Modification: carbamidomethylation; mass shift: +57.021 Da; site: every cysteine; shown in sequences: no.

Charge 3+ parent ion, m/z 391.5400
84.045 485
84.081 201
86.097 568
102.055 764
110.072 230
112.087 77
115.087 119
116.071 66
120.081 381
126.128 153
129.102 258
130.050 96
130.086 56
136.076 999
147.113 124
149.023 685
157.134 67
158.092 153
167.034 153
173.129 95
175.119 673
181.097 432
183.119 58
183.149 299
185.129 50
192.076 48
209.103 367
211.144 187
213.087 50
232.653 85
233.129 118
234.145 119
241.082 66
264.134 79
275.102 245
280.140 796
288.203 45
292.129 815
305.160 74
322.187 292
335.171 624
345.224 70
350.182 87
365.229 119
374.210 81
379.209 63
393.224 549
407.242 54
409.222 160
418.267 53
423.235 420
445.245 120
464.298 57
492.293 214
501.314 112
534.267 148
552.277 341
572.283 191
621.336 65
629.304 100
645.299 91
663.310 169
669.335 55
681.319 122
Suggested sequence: AHALVEETFR (firm)
Formula: C52H81N15O16; Monoisotopic mass: 1171.5986 Da; Mass error: -0.3 ppm; Matched intensity: 48%; Bonds covered: 8 of 9; Protein match: Conserved domain protein (MXAN_1193, Q1DD21); Location: 428-437; Organism: Myxococcus xanthus; Measured neutral mass: 1171.598 Da
Fragment annotation: E-H2O immonium = 84.05 | L/I immonium = 86.10 | E immonium = 102.06 | H immonium = 110.07 | R-NH3 immonium = 112.09 | F immonium = 120.08 | y1-NH3 = 158.09 | y1 = 175.12 | b2 = 209.10 | b3 = 280.14 | y2-NH3 = 305.16 | y2 = 322.19 | a4 = 365.23 | b4 = 393.22 | y3 = 423.24 | a5 = 464.30 | b5 = 492.29 | y4-H2O = 534.27 | y4 = 552.28 | b6 = 621.34 | y5-H2O = 663.31 | y5 = 681.32

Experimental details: Sample: Myxococcus xanthus DK 1622. Experimental condition: strain: DK1622 derivative. The digest was prepared with trypsin. Acquired on Q Exactive.